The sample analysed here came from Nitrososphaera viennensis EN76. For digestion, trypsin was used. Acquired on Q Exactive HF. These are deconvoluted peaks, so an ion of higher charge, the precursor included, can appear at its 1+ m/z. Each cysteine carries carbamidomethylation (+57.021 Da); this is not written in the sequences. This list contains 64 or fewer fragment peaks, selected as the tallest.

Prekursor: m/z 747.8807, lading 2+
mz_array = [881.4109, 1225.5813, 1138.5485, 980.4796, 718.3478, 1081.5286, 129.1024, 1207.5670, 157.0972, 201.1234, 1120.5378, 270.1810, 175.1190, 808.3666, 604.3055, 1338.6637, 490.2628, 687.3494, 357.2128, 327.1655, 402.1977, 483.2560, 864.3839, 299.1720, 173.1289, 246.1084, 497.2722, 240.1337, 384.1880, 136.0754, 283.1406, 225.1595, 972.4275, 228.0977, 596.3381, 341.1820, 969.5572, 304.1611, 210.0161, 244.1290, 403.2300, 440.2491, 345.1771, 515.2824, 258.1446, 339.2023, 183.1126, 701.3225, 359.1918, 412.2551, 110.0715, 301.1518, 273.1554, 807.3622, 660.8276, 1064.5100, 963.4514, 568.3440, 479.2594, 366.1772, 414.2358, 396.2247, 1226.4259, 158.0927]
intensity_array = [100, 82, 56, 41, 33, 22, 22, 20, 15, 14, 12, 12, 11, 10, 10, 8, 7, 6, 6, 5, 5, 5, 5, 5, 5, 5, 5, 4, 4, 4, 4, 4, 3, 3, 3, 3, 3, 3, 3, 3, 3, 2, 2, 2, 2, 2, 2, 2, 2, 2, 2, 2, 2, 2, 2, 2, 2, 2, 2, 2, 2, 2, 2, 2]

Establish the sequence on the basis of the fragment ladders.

The precursor sits at m/z 747.8807 with charge 2+, so the neutral mass is 1493.747 Da.

Reading from the C-terminal end, the y series starts at water plus a proton (19.018):
y1 175.1190: +156.1012 = R
y2 304.1611: +129.0421 = E
y3 403.2300: +99.0689 = V
y4 490.2628: +87.0328 = S
y5 604.3055: +114.0427 = N
y6 718.3478: +114.0423 = N
y7 881.4109: +163.0631 = Y
y8 980.4796: +99.0687 = V
y9 1081.5286: +101.0490 = T
y10 1138.5485: +57.0199 = G
y11 1225.5813: +87.0328 = S
y12 1338.6637: +113.0824 = L/I
Final y -> MH+: 156.09 = a gap (could be R, or G + V, in either order)

With a proton (1.007) as the starting point, the b ladder from the N-terminus reads:
b(n) 157.0972: +156.0899 = a gap (could be R, or G + V, in either order)
b(n) 270.1810: +113.0838 = L/I
b(n) 357.2128: +87.0318 = S
b(n) 414.2358: +57.0230 = G
b(n) 515.2824: +101.0466 = T

Sequence with mass gaps: <gap 156.0899>LSGTVYNNSVER. L stands for leucine or isoleucine, which have the same mass.

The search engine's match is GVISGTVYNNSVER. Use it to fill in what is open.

The gap of 156.0899 is GV, calculated 156.090.
Whole peptide: calculated 1493.747 Da, measured 1493.747.

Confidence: 99%
Fragment ions: 129.1024 [a2+] | 136.0754 [immonium Y] | 157.0972 [b2+] | 158.0927 [y1-NH3+] | 173.1289 [IS-CO internal] | 175.1190 [y1+] | 183.1126 [IS-H2O internal] | 201.1234 [IS internal] | 228.0977 [SGT-H2O internal] | 240.1337 [ISG-H2O internal] | 246.1084 [SGT internal] | 258.1446 [ISG internal] | 270.1810 [b3+] | 283.1406 [NSV-H2O internal] | 301.1518 [NSV internal] | 304.1611 [y2+] | 339.2023 [b4-H2O+] | 345.1771 [SGTV internal] | 357.2128 [b4+] | 359.1918 [ISGT internal] | 396.2247 [b5-H2O+] | 403.2300 [y3+] | 414.2358 [b5+] | 490.2628 [y4+] | 497.2722 [b6-H2O+] | 515.2824 [b6+] | 596.3381 [b7-H2O+] | 604.3055 [y5+] | 660.8276 [y12-H2O++] | 701.3225 [y6-NH3+] | 718.3478 [y6+] | 864.3839 [y7-NH3+] | 881.4109 [y7+] | 963.4514 [y8-NH3+] | 980.4796 [y8+] | 1064.5100 [y9-NH3+] | 1081.5286 [y9+] | 1120.5378 [y10-H2O+] | 1138.5485 [y10+] | 1207.5670 [y11-H2O+] | 1225.5813 [y11+] | 1338.6637 [y12+]